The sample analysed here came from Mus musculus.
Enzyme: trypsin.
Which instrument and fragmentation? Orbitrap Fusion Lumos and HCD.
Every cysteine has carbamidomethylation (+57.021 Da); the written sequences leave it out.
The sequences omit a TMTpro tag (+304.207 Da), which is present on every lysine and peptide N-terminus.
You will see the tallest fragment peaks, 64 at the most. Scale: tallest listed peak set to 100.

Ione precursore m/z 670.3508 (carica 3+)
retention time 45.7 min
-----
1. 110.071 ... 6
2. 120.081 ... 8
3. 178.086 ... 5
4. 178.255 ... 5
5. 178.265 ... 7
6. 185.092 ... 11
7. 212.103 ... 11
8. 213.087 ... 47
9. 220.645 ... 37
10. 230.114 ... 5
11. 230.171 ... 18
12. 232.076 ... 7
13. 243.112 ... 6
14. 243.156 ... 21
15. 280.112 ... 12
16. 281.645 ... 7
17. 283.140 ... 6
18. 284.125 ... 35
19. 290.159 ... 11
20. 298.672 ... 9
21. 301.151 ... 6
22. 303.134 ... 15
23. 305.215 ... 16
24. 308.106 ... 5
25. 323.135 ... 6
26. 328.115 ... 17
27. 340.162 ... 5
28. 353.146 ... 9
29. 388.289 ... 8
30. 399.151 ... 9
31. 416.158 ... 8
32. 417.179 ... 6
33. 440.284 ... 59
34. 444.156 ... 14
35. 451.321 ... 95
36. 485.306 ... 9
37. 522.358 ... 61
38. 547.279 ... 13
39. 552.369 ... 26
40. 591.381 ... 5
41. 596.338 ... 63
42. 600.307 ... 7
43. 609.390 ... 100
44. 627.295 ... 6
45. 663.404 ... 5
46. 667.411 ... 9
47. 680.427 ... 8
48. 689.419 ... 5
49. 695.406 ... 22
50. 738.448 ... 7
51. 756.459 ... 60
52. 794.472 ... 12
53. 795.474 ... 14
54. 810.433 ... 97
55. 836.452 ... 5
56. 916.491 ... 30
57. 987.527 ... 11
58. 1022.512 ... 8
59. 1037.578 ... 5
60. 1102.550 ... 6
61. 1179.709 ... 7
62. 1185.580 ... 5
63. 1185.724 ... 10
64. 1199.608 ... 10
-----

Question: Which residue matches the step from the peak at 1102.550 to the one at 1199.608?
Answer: The gap amounts to 97.058; the matching residue is proline (P) at residue mass 97.053.

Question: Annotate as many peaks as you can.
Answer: 451.321 is y(1), 522.358 is y(2), 609.390 is y(3), 756.459 is y(4), 916.491 is y(5), 987.527 is y(6), 1102.550 is y(7), 1199.608 is y(8), 600.307 is y(8)++, 596.338 is b(2), 695.406 is b(3), 810.433 is b(4), 1022.512 is b(6), 591.381 is y(3)-H2O, 738.448 is y(4)-H2O, 440.284 is a(1), 667.411 is a(3), 185.092 is int(DP-CO), 213.087 is int(DP), 232.076 is int(AC), 280.112 is int(CF-CO), 284.125 is int(PDA), 308.106 is int(CF), 328.115 is int(DPD), 399.151 is int(DPDA), 444.156 is int(PDAC), 120.081 is F immonium, 305.215 is whole tag

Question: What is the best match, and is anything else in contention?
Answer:
* YQVDPDACFSAK | 99%

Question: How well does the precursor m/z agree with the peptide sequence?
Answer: With a calculated m/z of 670.3480, the error comes to +4.2 ppm.